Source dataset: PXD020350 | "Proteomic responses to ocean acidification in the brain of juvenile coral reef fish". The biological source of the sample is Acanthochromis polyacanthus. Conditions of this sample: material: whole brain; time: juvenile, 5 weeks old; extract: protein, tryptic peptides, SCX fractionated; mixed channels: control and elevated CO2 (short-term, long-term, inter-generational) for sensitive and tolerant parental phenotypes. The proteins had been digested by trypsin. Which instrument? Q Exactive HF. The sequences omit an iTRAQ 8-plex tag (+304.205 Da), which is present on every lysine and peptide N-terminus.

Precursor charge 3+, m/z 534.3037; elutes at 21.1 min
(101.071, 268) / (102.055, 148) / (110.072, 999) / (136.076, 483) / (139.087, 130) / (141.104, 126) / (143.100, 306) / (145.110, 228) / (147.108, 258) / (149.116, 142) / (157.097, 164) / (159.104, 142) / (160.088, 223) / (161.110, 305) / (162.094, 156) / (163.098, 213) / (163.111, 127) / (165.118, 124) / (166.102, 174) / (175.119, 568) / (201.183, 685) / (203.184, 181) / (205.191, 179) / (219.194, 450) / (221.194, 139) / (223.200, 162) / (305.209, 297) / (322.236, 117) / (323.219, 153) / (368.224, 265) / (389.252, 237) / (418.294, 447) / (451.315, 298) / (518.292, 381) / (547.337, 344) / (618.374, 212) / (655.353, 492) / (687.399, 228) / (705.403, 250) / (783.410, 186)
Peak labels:
y1 +R	175.119
y3 +IT	389.252
y4 +E	518.292
y5 +H	655.353
y6 +Q	783.410
b1 +I	418.294
b2 +E	547.337
b3 +A	618.374
b4 +S	705.403
b4-H2O	687.399
imm Q	101.071
imm E	102.055
imm H	110.072
tag ion	305.209
Sequence: IEASLQHEITR
Estimated confidence: firm, 99%
Explained intensity: 46%; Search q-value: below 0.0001; Observed mass: 1599.889 Da; Order not fixed by the main ion series: I9-T10